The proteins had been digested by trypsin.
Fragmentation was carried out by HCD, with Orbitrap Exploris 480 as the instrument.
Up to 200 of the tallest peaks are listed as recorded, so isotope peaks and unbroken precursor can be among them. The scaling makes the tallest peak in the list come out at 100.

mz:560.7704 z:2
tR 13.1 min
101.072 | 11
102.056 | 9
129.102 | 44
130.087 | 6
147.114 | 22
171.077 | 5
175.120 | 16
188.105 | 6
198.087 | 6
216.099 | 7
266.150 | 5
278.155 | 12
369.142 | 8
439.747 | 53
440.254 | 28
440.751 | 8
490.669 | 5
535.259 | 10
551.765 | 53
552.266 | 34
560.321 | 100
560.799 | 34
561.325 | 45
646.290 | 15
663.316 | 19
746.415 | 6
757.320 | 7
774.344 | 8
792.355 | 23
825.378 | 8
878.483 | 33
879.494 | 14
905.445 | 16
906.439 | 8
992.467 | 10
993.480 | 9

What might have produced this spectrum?
QSLEQEQMK, 99%

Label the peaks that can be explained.
  101.072 a1
  102.056 immonium E
  129.102 y1-H2O
  130.087 y1-NH3
  147.114 y1
  188.105 a2
  198.087 b2-H2O
  216.099 b2
  278.155 y2
  535.259 y4
  551.765 precursor-H2O²⁺
  552.266 precursor-H2O²⁺ iso1
  646.290 y5-NH3
  663.316 y5
  774.344 y6-H2O
  792.355 y6
  825.378 b7-H2O
  905.445 y7

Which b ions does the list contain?
b2.

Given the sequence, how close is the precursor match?
By calculation the m/z is 560.7688, which means an error of +2.9 ppm.

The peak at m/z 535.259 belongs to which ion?
m/z 535.259 is labelled y4, which refers to the last 4 residues (EQMK), charge 1+.